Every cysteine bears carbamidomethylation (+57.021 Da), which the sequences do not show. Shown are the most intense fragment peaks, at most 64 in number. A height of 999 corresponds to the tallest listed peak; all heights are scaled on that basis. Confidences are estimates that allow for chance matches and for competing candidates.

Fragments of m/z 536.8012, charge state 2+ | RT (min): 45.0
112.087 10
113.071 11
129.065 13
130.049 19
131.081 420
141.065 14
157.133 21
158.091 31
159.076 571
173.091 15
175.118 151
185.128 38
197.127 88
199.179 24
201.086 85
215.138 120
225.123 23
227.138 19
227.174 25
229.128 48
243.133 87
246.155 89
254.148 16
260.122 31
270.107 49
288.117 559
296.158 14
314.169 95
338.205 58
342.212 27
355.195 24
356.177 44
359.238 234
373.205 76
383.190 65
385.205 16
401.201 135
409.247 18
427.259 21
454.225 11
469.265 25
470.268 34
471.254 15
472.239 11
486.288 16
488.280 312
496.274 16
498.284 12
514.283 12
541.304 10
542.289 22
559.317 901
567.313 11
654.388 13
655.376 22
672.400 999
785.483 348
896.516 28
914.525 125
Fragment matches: {"y1": 175.118, "y2": 246.155, "y3": 359.238, "y4": 488.280, "y5": 559.317, "y6": 672.400, "y7": 785.483, "y8": 914.525, "b2": 159.076, "b3": 288.117, "b4": 401.201, "b5": 514.283, "y1-NH3": 158.091, "y2-NH3": 229.128, "y3-NH3": 342.212, "y4-H2O": 470.268, "y4-NH3": 471.254, "y5-H2O": 541.304, "y5-NH3": 542.289, "y6-H2O": 654.388, "y6-NH3": 655.376, "y8-H2O": 896.516, "b2-H2O": 141.065, "b3-H2O": 270.107, "b4-H2O": 383.190, "b5-H2O": 496.274, "b6-H2O": 567.313, "a2": 131.081, "a3": 260.122, "a4": 373.205, "a5": 486.288, "internal LA-CO": 157.133, "internal AE-CO": 173.091, "internal LA": 185.128, "internal IL-CO": 199.179, "internal AE": 201.086, "internal EI-CO": 215.138, "internal EI-H2O": 225.123, "internal IL": 227.174, "internal EI": 243.133, "internal AEI-H2O": 296.158, "internal AEI": 314.169, "internal AEIA": 385.205, "immonium R-NH3": 112.087}
Best match: SAEILAEIAR
ID confidence: very strong, 99%
Not ruled out: none
Mods: none | Chemical formula: C46H81N13O16 | Calculated monoisotopic mass: 1071.5924 Da | Matched intensity: 94% | Backbone bonds with an ion: 8 of 9 | Order not fixed by the main ion series: S1-A2

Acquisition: The sample analysed here came from Homo sapiens. Fragmentation = HCD.